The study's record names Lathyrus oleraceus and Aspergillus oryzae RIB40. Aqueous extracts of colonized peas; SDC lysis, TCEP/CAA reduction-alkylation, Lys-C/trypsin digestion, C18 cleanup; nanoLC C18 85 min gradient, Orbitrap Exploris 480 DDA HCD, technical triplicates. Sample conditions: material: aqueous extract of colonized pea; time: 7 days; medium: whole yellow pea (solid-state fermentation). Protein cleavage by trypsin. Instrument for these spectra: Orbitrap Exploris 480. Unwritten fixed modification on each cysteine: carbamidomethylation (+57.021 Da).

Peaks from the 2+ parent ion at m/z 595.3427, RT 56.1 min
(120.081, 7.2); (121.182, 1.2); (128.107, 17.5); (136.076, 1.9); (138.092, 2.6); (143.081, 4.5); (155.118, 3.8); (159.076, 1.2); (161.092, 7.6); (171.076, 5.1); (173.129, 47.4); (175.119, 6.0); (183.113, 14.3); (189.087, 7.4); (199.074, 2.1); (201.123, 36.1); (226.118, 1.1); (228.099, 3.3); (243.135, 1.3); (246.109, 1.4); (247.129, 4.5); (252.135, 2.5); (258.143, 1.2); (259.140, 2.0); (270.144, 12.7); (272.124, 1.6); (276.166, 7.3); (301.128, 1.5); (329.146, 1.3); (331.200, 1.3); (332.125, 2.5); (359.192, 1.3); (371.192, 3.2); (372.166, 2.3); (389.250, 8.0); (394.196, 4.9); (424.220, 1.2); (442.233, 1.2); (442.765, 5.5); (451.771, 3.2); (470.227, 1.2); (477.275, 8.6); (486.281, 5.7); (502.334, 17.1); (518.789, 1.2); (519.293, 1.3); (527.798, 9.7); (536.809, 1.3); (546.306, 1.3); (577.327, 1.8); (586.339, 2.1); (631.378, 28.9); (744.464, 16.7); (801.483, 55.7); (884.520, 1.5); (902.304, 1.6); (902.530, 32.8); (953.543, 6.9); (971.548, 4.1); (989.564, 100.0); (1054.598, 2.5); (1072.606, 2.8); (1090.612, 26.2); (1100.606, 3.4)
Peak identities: 159.076 TG internal; 161.092 TS-CO internal; 171.076 TS-H2O internal; 173.129 a2; 175.119 y1; 183.113 b2-H2O; 189.087 TS internal; 201.123 b2; 228.099 STG-H2O internal; 243.135 LE internal; 246.109 STG internal; 259.140 y2-NH3; 270.144 b3-H2O; 276.166 y2; 359.192 STGL internal; 371.192 b4-H2O; 389.250 y3; 442.765 y8-H2O++; 451.771 y8++; 486.281 y9-H2O++; 502.334 y4; 536.809 y10-H2O++; 586.339 precursor-H2O++; 631.378 y5; 744.464 y6; 801.483 y7; 884.520 y8-H2O; 902.530 y8; 971.548 y9-H2O; 989.564 y9; 1072.606 y10-H2O; 1090.612 y10
Putative peptide: VTSTGLELLTR
ID confidence: 99%
Also possible: none close
Molecular formula: C51H92N14O18; Error: -0.5 ppm; Bonds covered: 10 of 10; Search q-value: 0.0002; From protein: DNA, SC005 (AO090005000254, Q2USX2); Taxon: Aspergillus oryzae